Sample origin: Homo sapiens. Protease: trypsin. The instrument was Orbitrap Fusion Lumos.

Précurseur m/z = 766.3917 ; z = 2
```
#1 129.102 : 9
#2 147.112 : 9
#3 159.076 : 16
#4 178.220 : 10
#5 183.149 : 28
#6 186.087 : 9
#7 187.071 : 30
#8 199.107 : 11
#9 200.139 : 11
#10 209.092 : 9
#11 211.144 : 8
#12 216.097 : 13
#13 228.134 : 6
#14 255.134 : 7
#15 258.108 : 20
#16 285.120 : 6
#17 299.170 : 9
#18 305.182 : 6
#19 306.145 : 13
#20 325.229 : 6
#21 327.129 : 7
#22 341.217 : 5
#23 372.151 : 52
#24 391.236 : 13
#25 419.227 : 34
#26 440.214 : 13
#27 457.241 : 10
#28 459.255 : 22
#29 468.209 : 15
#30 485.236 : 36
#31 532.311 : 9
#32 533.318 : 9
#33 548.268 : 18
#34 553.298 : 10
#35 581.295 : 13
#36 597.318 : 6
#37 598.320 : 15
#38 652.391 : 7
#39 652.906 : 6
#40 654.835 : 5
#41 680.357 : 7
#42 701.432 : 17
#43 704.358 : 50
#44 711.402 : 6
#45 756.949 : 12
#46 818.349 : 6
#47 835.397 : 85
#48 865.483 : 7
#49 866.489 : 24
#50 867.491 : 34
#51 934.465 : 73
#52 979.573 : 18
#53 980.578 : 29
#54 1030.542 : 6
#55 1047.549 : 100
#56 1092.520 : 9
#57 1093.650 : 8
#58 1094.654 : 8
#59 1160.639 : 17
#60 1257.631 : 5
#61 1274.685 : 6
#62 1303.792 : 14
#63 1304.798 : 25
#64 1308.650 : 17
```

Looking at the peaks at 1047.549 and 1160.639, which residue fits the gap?
The spacing of 113.090 matches leucine or isoleucine (L/I), whose residue mass is 113.084.

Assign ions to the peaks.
{"y1+": 147.112, "y3+": 305.182, "y4+": 419.227, "y5+": 548.268, "y7+": 704.358, "y8+": 835.397, "y9+": 934.465, "y10+": 1047.549, "y11+": 1160.639, "y12+": 1274.685, "b2+": 187.071, "b3+": 258.108, "b4+": 372.151, "b5+": 485.236, "b6+": 598.320, "y1-H2O+": 129.102, "y2-H2O+": 200.139, "b5-NH3+": 468.209, "b6-NH3+": 581.295, "b7-NH3+": 680.357, "a2+": 159.076, "a5+": 457.241, "internal AN": 186.087, "internal NI": 228.134, "internal ANI": 299.170, "internal NIL": 341.217}

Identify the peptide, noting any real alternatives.
DAANILVMGVENSAK
Chance of being right: 0.99